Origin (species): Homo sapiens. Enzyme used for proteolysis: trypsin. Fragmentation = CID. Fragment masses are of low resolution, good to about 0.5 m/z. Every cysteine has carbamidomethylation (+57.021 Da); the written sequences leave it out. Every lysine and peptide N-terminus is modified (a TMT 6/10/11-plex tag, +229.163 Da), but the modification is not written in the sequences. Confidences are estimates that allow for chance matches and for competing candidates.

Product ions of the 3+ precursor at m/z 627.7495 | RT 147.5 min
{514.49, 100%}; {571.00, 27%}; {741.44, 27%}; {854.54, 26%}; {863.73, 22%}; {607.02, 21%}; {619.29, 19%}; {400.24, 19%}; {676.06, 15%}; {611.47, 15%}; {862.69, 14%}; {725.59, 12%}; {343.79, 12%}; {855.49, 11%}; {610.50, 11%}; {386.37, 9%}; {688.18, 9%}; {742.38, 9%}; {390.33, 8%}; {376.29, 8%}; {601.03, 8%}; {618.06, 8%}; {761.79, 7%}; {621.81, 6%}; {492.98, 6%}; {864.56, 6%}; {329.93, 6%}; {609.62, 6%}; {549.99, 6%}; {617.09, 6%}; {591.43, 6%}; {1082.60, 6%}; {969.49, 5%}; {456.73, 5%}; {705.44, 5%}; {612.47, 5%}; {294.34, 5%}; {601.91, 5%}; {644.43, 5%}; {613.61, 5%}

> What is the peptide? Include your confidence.
KVILDLPLVIGSR (confident)

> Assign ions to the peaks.
294.34 -> b1++, 343.79 -> b2++, 400.24 -> b3++, 514.49 -> b5++, 571.00 -> b6++, 610.50 -> b7-H2O++, 619.29 -> b7++, 621.81 -> prec-H2O+++, 644.43 -> y6+, 676.06 -> b8++, 725.59 -> b9++, 741.44 -> y7+, 742.38 -> y7+ isotope, 854.54 -> y8+, 855.49 -> y8+ isotope, 969.49 -> y9+, 1082.60 -> y10+

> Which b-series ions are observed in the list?
b1, b2, b3, b5, b6, b7, b8 and b9.

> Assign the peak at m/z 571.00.
m/z 571.00 represents b6++, namely the first 6 residues (KVILDL), charge 2+.

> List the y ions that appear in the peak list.
y6, y7, y8, y9 and y10.

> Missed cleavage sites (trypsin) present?
Uncut after K1; total 1.